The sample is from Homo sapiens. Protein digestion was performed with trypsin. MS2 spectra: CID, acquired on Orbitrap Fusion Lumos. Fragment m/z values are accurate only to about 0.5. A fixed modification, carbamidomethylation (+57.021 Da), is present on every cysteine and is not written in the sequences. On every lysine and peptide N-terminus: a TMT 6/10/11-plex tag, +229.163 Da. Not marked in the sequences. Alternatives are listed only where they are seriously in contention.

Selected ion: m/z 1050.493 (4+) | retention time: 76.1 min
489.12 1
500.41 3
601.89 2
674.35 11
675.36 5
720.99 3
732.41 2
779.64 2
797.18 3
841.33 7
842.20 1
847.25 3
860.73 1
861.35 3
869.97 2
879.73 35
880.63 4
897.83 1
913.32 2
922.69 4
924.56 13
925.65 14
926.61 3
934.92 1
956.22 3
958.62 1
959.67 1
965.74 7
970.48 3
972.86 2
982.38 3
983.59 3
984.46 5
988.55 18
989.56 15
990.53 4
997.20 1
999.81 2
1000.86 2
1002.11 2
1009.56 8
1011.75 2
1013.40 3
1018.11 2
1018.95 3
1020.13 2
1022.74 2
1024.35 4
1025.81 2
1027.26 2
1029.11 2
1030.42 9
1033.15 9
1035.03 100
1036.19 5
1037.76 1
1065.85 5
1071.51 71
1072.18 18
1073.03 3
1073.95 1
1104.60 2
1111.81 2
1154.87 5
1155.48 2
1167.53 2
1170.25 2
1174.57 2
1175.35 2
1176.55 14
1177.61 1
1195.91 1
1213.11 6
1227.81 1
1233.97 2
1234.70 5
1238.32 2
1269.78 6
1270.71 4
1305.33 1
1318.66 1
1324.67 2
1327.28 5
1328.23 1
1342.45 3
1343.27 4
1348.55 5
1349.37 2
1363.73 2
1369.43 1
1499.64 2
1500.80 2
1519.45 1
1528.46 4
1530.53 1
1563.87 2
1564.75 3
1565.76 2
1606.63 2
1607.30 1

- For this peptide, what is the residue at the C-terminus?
  Arginine, symbol R.

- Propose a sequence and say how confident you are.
  #1 EEADGNKMEEEEGAKGEDEEMADPM[Oxidation]EDVIIR (98%)

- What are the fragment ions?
    1071.51 b_23+++
  879.73 b_18+++
  988.55 y_8+
  925.65 b_12++
  674.35 b_4+
  1033.15 b_22+++
  1009.56 b_21+++
  675.36 b_4+ isotope
  500.41 y_4+
  970.48 y_8-H2O+
  1174.57 y_10+
  601.89 b_7++

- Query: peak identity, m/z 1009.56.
  What appears at m/z 1009.56 is b_21+++, namely the first 21 residues (EEADGNKMEEEEGAKGEDEEM), charge 3+.